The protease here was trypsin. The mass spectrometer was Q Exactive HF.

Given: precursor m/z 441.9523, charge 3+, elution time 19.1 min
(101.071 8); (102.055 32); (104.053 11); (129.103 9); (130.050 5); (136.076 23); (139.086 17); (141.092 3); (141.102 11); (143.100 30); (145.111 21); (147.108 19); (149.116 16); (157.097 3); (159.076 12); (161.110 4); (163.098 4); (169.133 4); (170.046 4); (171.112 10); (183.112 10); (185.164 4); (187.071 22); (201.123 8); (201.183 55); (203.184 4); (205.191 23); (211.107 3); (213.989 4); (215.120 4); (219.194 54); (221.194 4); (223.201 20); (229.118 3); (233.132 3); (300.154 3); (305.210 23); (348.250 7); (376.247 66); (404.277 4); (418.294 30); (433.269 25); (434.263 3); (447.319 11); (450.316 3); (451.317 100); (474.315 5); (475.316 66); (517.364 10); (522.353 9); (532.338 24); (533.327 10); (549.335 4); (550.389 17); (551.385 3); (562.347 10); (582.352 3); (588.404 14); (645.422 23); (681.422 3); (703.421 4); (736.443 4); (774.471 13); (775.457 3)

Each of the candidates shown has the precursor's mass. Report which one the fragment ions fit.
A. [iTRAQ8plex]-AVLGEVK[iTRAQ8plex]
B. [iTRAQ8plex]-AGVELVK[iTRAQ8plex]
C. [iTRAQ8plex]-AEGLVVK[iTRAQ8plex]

A, that is, [iTRAQ8plex]-AVLGEVK[iTRAQ8plex]. Matched b and y fragment ions: 8 for A, 6 for B and 4 for C.

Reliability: 98%
Peak assignments: 102.055 (immonium E) | 300.154 (internal-LGE) | 305.210 (intact tag) | 348.250 (a1) | 376.247 (b1) | 447.319 (a2) | 451.317 (y1) | 475.316 (b2) | 550.389 (y2) | 588.404 (b3) | 645.422 (b4) | 736.443 (y4) | 774.471 (b5)